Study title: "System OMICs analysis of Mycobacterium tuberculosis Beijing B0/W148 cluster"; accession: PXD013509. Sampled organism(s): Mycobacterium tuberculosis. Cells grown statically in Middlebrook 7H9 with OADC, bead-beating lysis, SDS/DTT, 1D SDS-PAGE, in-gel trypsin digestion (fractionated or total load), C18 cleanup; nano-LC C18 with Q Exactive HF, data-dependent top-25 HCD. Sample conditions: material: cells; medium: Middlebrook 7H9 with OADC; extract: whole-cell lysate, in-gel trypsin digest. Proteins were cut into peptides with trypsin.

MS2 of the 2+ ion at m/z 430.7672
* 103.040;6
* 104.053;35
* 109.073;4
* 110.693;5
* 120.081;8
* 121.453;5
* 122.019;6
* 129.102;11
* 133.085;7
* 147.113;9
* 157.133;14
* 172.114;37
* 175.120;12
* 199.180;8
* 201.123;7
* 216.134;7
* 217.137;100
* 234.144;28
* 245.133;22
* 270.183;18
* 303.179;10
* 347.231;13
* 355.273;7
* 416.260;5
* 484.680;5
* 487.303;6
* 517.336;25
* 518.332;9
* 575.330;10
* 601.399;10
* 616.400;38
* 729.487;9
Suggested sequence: MLVGLLSK
Confidence: 0.99
PTMs: none; Elemental formula: C39H73N9O10S; Backbone bonds with an ion: 6 of 7; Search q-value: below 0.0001; Protein: Chaperone MoxR1 (moxR1, Q79FN7); Residues: 64-71; Species: Mycobacterium tuberculosis; Precursor neutral mass: 859.520 Da; Order taken from the database: G4-L5
Peaks accounted for: Imm-M = 104.053 | y1-18 = 129.102 | y1 = 147.113 | internal-LS = 201.123 | y2-18 = 216.134 | a2 = 217.137 | y2 = 234.144 | b2 = 245.133 | internal-LVG = 270.183 | y3 = 347.231 | y5 = 517.336 | y6 = 616.400 | y7 = 729.487